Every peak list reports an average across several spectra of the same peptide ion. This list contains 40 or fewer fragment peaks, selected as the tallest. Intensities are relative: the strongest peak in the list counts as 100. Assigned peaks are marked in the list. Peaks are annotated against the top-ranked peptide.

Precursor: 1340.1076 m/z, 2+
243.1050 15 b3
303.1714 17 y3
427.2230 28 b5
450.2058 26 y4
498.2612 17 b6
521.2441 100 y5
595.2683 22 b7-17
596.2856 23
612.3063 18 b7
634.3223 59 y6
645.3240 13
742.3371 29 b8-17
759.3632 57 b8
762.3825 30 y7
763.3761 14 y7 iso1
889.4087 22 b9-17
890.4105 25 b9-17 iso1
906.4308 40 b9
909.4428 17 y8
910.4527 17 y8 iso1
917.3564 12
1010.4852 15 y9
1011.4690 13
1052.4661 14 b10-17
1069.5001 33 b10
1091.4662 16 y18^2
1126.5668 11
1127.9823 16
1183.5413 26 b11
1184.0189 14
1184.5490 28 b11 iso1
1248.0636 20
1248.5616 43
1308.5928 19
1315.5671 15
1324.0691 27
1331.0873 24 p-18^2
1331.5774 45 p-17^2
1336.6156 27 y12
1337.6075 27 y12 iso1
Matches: {"NAGAIANFFYNC[Carbamidomethyl]PDNTFQIAM[Oxidation]AGR": "99%"}
Mods: carbamidomethylation on C12 and oxidation on M21; Monoisotopic mass: 2678.2006 Da; Matched intensity: 78%; Cleavages seen: 16 of 23; Order not fixed by the main ion series: N1-G3, A4-I5, P13-N15, A22-R24

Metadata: Biological source: Zea mays. The technique used to fragment the peptides was CID.